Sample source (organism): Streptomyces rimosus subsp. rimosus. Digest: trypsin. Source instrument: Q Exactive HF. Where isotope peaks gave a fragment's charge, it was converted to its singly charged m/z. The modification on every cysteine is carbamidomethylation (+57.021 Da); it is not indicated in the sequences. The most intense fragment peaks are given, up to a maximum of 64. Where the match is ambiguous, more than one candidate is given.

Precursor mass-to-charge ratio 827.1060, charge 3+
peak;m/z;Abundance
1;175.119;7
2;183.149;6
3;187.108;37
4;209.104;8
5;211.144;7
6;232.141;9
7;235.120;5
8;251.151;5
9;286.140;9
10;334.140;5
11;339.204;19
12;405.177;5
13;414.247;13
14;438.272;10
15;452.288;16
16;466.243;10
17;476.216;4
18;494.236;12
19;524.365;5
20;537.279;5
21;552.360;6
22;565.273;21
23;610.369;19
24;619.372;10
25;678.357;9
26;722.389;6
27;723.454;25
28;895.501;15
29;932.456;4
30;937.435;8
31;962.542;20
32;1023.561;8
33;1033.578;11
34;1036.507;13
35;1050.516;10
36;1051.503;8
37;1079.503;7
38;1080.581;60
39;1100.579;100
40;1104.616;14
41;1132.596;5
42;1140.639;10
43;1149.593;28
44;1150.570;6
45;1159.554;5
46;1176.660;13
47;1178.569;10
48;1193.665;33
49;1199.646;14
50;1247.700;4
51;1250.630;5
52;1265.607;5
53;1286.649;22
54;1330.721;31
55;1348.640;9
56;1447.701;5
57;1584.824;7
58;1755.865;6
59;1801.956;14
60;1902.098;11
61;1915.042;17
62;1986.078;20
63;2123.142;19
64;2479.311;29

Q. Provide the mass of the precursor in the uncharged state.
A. It comes to 2478.296 Da, via (m/z − 1.00728) × 3.

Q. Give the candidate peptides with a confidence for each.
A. ADVAHAIGSDVLHLGQGDLPVPAAR
Match probability: 99%

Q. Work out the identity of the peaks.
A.
ion	m/z
y1+	175.119
int. LP-CO	183.149
int. AH	209.104
int. LP	211.144
int. LH	251.151
b3+	286.140
int. VPAA	339.204
y4+	414.247
a5+	466.243
b5+	494.236
a6+	537.279
b6+	565.273
y6+	610.369
b7+	678.357
y7+	723.454
y9+	895.501
b10+	937.435
y10+	1023.561
b11+	1036.507
y11+	1080.581
b12+	1149.593
y12+	1193.665
b13+	1286.649
y13+	1330.721
b16+	1584.824
y18+	1801.956
y19+	1915.042
y20+	1986.078
y21+	2123.142
precursor+	2479.311

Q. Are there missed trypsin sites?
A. Missed cleavages: none.

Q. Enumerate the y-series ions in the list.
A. y1, y4, y6, y7, y9, y10, y11, y12, y13, y18, y19, y20 and y21.

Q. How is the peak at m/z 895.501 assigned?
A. The ion y9+ gives the peak at m/z 895.501; it corresponds to the last 9 residues (GDLPVPAAR), charge 1+.